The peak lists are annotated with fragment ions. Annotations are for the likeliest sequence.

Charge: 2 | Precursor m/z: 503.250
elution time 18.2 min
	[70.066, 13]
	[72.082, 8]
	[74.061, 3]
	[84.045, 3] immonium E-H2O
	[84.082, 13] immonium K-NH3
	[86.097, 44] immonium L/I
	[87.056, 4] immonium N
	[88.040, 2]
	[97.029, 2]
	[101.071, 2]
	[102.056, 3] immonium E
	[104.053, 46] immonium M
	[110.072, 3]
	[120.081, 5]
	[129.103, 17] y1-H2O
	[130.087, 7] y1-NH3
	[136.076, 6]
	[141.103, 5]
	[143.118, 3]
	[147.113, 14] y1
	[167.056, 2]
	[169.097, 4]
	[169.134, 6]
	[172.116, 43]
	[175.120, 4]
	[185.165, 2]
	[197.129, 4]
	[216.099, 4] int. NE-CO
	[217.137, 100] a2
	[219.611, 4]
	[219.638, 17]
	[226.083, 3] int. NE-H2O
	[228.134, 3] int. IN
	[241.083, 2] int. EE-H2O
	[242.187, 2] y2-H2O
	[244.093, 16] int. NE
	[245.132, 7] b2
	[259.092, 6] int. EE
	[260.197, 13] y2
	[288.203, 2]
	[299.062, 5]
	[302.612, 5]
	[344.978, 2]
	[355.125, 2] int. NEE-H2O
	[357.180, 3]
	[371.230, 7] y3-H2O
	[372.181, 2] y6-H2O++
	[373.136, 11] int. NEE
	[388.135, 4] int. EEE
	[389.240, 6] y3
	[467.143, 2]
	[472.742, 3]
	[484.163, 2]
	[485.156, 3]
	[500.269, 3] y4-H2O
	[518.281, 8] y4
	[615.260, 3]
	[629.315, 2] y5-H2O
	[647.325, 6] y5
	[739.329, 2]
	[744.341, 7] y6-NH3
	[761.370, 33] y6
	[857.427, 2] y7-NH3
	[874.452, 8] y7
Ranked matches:
  MINEEELK [secure]
Calculated monoisotopic mass: 1004.4848 Da | Stretches of unproven order: none

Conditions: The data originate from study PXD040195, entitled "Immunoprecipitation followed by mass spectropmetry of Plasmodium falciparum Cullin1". The sample comes from Plasmodium falciparum 3D7. Immunoprecipitation–mass spectrometry was used to identify interacting partners of Plasmodium falciparum cullin-1. GFP-Trap pull-downs from parasites expressing endogenously GFP-tagged PfCullin-1 were compared with pull-downs from a GFP-expressing control line, in three independent experiments. Sample conditions: material: parasite lysate (asexual erythrocytic stages); genotype: PfCullin-1 GFP knock-in; treatment: GFP-Trap immunoprecipitation; time: asynchronous culture; medium: RPMI 1640-albumax with human erythrocytes; extract: GFP-Trap eluate, in-gel tryptic digest. Digestion protease: trypsin. Instrument: Q Exactive HF (fragmentation by HCD).